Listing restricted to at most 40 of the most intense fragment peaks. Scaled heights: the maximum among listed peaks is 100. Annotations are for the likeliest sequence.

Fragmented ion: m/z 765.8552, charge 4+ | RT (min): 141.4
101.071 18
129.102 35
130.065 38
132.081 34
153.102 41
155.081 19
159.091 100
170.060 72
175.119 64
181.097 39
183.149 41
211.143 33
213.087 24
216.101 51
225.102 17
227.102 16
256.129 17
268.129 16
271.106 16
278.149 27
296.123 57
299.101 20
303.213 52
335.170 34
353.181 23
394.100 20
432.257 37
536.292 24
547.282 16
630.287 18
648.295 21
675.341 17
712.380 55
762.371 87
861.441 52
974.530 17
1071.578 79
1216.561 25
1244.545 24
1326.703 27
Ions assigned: 175.119 -> y1 +R | 303.213 -> y2 +K | 432.257 -> y3 +E | 547.282 -> y4 +D | 675.341 -> y5 +Q | 762.371 -> y6 +S | 861.441 -> y7 +V | 974.530 -> y8 +L | 1071.578 -> y9 +P | 536.292 -> y9^2 | 1326.703 -> y12 +PGT | 712.380 -> y13^2 +P | 1244.545 -> b10 | 1216.561 -> a10 | 155.081 -> int PG | 183.149 -> int PL-CO | 211.143 -> int PL | 213.087 -> int PD | 227.102 -> int PE | 256.129 -> int PGT | 353.181 -> int PPGT | 394.100 -> int PDT[Phospho] | 101.071 -> imm Q | 159.091 -> imm W
Shortlist:
1. WEETRTPESQPDT[Phospho]PPGTPLVSQDEKR - low, 55%
2. WEETRT[Phospho]PESQPDTPPGTPLVSQDEKR - very low, 20%
3. WEETRTPES[Phospho]QPDTPPGTPLVSQDEKR - very low, 15%
The fragments leave the site open.
From protein: Bifunctional polynucleotide phosphatase/kinase (PNKP, Q96T60)
Taxon: Homo sapiens
Neutral mass: 3059.392 Da

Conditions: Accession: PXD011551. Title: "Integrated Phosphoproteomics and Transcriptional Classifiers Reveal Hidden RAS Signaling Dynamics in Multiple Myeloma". The sample under study is from Homo sapiens. Recorded for this sample: health: multiple myeloma; strain: MM.1S; extract: phosphopeptide enrichment (Fe3+-IMAC). For digestion, trypsin was used. The fragmentation method was HCD, and the measurements were made on Q Exactive Plus.